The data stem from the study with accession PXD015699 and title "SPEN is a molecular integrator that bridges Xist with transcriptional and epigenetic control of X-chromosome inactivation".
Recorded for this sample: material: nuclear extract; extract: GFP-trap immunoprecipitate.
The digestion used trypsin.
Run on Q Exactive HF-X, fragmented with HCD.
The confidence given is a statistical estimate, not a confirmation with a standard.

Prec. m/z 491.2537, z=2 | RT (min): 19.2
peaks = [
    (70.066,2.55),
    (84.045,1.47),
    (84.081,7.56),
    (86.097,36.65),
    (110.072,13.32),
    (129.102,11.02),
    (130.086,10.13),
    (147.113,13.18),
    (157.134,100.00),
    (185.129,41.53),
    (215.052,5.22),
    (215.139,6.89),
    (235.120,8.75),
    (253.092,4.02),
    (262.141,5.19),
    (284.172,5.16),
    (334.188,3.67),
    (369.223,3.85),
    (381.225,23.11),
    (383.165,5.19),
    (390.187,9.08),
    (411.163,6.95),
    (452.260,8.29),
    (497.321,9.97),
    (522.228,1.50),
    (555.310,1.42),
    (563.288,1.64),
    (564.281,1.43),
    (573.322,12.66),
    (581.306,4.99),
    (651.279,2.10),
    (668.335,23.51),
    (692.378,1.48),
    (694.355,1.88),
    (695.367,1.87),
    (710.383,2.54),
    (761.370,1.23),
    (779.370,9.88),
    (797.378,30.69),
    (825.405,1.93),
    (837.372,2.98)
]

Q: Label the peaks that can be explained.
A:
- 147.11: y1
- 284.17: y2
- 381.23: y3
- 452.26: y4
- 581.31: y5
- 668.34: y6
- 797.38: y7
- 185.13: b2
- 129.10: y1-18
- 130.09: y1-17
- 563.29: y5-18
- 564.28: y5-17
- 779.37: y7-18
- 390.19: y7-18^2+
- 157.13: a2
- 235.12: internal PH
- 70.07: imm(P)
- 84.05: imm(E-18)
- 84.08: imm(K-17)
- 86.10: imm(L/I)
- 110.07: imm(H)

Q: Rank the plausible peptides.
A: ALESEAPHK [99%]

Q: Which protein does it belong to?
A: CDKN2A-interacting protein (Cdkn2aip, Q8BI72), residues 223 to 231.

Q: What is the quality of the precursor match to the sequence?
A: The deviation from the calculated m/z of 491.2536 is +0.1 ppm.

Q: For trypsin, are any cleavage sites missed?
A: It has none.